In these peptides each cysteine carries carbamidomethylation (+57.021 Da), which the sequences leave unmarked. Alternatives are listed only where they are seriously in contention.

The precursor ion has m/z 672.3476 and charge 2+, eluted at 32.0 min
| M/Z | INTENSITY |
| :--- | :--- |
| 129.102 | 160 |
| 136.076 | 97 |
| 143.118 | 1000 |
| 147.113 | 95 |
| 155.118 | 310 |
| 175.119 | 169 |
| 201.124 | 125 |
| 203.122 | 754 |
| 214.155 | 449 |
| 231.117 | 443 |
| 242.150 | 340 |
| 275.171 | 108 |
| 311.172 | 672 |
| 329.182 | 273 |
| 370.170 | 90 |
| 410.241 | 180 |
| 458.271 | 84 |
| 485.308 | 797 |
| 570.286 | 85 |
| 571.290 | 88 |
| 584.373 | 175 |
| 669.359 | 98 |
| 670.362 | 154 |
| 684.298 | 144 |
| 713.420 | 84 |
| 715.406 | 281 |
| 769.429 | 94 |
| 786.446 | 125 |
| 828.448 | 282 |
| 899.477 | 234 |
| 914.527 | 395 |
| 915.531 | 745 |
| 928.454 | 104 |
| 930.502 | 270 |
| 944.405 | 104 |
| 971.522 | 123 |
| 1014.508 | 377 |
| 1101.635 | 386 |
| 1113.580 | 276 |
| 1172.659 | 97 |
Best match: VMVDAN(deam)EVPIQK (very strong)
Calculated mass: 1342.6803 Da; Error: +0.3 ppm; Explained intensity: 35%; Bond coverage: 9 of 11; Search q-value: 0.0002; From protein: Glycine amidinotransferase, mitochondrial (GATM, P50440); Position in protein: 370-381; Precursor neutral mass: 1342.681 Da; Order taken from the database: V1-M2, P9-I10
Ions assigned: y1 = 147.113; y2 = 275.171; y4 = 485.308; y5 = 584.373; y6 = 713.420; y7 = 828.448; y8 = 899.477; y9 = 1014.508; y10 = 1113.580; b2 = 231.117; y1-H2O = 129.102; a2 = 203.122

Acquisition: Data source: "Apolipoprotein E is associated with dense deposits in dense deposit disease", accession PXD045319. This one is from Homo sapiens. FFPE kidney sections; glomeruli laser-microdissected, heat-extracted in Tris/zwittergent, reduced (TCEP), alkylated, trypsin/LysC digested; nanoLC C18 80-min gradient, DDA on Orbitrap Exploris 480 or Q Exactive HF. Sample details: material: laser-microdissected glomeruli (FFPE kidney biopsy). Proteins were subjected to digestion with trypsin.